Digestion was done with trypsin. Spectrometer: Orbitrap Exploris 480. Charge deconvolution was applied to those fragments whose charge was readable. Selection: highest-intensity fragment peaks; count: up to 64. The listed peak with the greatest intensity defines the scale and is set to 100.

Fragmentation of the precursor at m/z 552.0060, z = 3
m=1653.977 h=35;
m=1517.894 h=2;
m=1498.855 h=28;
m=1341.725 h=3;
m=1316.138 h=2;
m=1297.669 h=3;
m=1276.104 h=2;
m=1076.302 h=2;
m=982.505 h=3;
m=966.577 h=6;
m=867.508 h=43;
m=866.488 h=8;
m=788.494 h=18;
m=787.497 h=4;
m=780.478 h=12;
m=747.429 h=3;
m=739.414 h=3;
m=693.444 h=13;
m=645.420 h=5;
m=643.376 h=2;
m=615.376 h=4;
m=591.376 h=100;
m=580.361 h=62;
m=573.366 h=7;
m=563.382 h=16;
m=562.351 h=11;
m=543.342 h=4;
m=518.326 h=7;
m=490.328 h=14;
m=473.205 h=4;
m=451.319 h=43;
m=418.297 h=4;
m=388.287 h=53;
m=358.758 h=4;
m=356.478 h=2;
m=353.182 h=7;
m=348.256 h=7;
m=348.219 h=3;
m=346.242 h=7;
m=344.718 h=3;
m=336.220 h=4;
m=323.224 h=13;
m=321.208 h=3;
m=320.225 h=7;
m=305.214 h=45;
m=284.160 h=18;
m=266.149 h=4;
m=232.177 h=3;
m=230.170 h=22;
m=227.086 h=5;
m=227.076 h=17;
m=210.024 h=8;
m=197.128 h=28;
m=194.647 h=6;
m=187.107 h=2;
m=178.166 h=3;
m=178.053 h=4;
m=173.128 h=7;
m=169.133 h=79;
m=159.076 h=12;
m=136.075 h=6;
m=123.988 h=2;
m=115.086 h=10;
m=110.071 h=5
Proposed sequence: TGK(tmtpro)PVSSIEK(tmtpro)
Est. probability: 99%
Chemical formula: C61[13C]14H130N14[15N]4O22; Theoretical neutral mass: 1652.9958 Da; Precursor mass error: +0.2 ppm; Intensity explained: 46%; Order not fixed by the main ion series: none
Annotated peaks:
451.319 → y1
580.361 → y2
693.444 → y3
780.478 → y4
867.508 → y5
966.577 → y6
518.326 → y9 3+
159.076 → b2
591.376 → b3
344.718 → b4 2+
787.497 → b5
562.351 → y2-H2O
573.366 → b3-H2O
563.382 → a3
266.149 → internal PVS-H2O
284.160 → internal PVS
305.214 → tag ion